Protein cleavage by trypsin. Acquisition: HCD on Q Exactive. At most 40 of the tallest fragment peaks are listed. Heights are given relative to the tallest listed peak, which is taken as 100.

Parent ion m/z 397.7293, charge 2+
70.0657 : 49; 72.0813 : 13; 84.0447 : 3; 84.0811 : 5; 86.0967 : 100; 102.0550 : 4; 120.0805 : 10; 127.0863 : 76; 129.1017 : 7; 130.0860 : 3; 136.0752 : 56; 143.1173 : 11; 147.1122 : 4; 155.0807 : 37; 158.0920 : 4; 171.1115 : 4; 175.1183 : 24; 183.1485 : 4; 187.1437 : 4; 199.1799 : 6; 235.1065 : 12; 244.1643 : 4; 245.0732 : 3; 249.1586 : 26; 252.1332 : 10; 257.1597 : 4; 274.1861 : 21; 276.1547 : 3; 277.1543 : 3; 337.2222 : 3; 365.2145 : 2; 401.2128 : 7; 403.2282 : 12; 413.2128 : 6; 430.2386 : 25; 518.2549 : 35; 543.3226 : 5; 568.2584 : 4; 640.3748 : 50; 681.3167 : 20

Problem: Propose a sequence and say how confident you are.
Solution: GPPLPSAR [very strong, 98%]

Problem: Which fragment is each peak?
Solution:
70.0657 → P immonium
86.0967 → L/I immonium
127.0863 → a2
155.0807 → b2
158.0920 → y1-NH3
175.1183 → y1
252.1332 → b3
337.2222 → a4
365.2145 → b4
413.2128 → y4-NH3
430.2386 → y4
543.3226 → y5
640.3748 → y6

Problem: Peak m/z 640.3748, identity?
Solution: m/z 640.3748, ion y6, the last 6 residues (PLPSAR), charge 1+.